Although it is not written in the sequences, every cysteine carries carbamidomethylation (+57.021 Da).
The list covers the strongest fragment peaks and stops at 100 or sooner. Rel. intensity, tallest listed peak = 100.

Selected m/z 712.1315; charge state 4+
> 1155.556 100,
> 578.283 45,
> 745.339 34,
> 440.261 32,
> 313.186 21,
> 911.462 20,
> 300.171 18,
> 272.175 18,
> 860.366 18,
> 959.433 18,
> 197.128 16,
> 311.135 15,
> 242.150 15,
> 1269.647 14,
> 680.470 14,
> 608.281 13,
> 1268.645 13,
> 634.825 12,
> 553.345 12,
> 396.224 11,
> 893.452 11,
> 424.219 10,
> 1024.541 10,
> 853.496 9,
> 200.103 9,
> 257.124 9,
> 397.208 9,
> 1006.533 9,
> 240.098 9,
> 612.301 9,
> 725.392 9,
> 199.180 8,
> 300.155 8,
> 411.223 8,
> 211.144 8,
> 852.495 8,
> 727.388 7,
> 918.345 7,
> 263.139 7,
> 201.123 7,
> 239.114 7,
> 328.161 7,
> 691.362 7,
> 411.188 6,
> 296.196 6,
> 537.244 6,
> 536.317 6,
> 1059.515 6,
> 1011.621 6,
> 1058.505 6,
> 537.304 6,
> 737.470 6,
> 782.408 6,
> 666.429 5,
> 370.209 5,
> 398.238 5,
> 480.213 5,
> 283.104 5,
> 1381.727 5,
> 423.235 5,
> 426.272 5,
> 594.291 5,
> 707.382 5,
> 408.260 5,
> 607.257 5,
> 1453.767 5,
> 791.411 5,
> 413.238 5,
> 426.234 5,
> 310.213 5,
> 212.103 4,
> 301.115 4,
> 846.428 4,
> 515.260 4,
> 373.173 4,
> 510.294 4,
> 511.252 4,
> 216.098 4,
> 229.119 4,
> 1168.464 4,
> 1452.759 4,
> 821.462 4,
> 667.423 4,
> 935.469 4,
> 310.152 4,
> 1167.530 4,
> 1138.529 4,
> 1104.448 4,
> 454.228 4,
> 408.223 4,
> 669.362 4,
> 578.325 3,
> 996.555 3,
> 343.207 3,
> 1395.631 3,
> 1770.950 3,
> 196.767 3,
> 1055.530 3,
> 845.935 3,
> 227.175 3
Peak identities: y4 at 537.24; y5 at 608.28; y6 at 745.34; y6^2+ at 373.17; y7 at 860.37; y8 at 959.43; y9 at 1058.51; y10 at 1155.56; y10^2+ at 578.28; y11 at 1268.65; y11^2+ at 634.83; y12 at 1381.73; y12^2+ at 691.36; y13 at 1452.76; b2 at 300.17; b5 at 515.26; b7 at 725.39; b9 at 911.46; b10 at 1024.54; y10-17 at 1138.53; y14-17^2+ at 782.41; y15-18^2+ at 845.94; y15-17^2+ at 846.43; b7-18 at 707.38; b9-18 at 893.45; b10-18 at 1006.53; a2 at 272.18; a10 at 996.56; int(PV) at 197.13; int(IL-28) at 199.18; int(QA) at 200.10; int(DI-28) at 201.12; int(PI) at 211.14; int(GGP) at 212.10; int(TGG) at 216.10; int(IL) at 227.18; int(DI) at 229.12; int(LQ) at 242.15; int(QQ) at 257.12; int(PVV) at 296.20; int(IAD) at 300.16; int(HAT) at 310.15; int(LPV) at 310.21; int(QAL) at 313.19; int(QQA) at 328.16; int(LQQ) at 370.21; int(PIAD) at 397.21; int(PVVD) at 411.22; int(IADI) at 413.24; int(QALL) at 426.27; int(PIADI) at 510.29; y9 M+1 at 1059.52; y11 M+1 at 1269.65; y13 M+1 at 1453.77
Likeliest peptide: LWTGGPIADILQQALLPVVDHATCTR (very high, 99%)
Calculated monoisotopic mass: 2844.4956 Da
Mass error: +0.4 ppm
Intensity explained: 67%

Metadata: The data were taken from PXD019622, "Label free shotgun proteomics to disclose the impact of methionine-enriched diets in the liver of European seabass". The sample is from Dicentrarchus labrax. Sample details: material: liver; time: 85 days of feeding. The protease used was trypsin. MS instrument: Q Exactive.